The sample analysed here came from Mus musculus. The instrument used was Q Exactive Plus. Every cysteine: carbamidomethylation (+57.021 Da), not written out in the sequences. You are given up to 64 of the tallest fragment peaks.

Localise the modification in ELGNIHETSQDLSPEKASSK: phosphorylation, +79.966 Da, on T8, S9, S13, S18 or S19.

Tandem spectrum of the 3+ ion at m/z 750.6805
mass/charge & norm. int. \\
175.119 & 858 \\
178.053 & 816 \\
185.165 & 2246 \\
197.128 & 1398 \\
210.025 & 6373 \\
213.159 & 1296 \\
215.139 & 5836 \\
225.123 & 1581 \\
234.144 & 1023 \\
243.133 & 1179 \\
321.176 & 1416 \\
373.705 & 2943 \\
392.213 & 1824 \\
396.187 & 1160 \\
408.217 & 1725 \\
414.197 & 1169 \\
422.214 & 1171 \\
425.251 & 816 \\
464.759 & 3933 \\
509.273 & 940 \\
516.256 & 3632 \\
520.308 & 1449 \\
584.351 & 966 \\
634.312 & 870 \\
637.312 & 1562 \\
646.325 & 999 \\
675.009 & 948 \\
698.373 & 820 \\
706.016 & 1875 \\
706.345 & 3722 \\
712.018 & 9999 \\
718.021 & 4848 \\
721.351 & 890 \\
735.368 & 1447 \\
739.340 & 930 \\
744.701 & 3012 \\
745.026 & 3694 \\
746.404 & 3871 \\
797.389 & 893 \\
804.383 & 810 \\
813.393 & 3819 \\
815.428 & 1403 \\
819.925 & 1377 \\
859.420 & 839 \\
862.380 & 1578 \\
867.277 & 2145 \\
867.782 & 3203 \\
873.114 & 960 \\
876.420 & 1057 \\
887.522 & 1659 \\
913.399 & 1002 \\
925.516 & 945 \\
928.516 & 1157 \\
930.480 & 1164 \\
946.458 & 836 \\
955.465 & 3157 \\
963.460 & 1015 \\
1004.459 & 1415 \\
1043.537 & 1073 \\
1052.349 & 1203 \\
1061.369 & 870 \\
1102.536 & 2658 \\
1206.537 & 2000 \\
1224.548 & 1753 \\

It is on S13, making the peptide ELGNIHETSQDLS(ph)PEKASSK. Supporting ion data: y8 at 913.399 and b11 at 1224.548. Fit: S13, not S9. A fit to y8 at 913.399 and b11 at 1224.548 is obtained with S13 and not with T8. A modification at S13 accounts for y7^2+ at 373.705, y4 at 392.213 and y7 at 746.404, whereas one at S18 does not.

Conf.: 99%
Peak identities:
| m/z | ion |
|---|---|
| 215.139 | a2 |
| 225.123 | b2-H2O |
| 234.144 | y2 |
| 243.133 | b2 |
| 321.176 | y3 |
| 373.705 | y7^2+ |
| 392.213 | y4 |
| 396.187 | b4-H2O |
| 408.217 | y8-H3PO4^2+ |
| 414.197 | b4 |
| 422.214 | int(GNIH) |
| 464.759 | y9-H3PO4^2+ |
| 509.273 | b5-H2O |
| 520.308 | y5 |
| 646.325 | b6-H2O |
| 718.021 | prec-H3PO4^3+ |
| 746.404 | y7 |
| 813.393 | y15-H3PO4^2+ |
| 815.428 | y8-H3PO4 |
| 862.380 | y15^2+ |
| 876.420 | b8-H2O |
| 913.399 | y8 |
| 928.516 | y9-H3PO4 |
| 955.465 | y18-H3PO4^2+ |
| 963.460 | b9-H2O |
| 1004.459 | y18^2+ |
| 1043.537 | y10-H3PO4 |
| 1206.537 | b11-H2O |
| 1224.548 | b11 |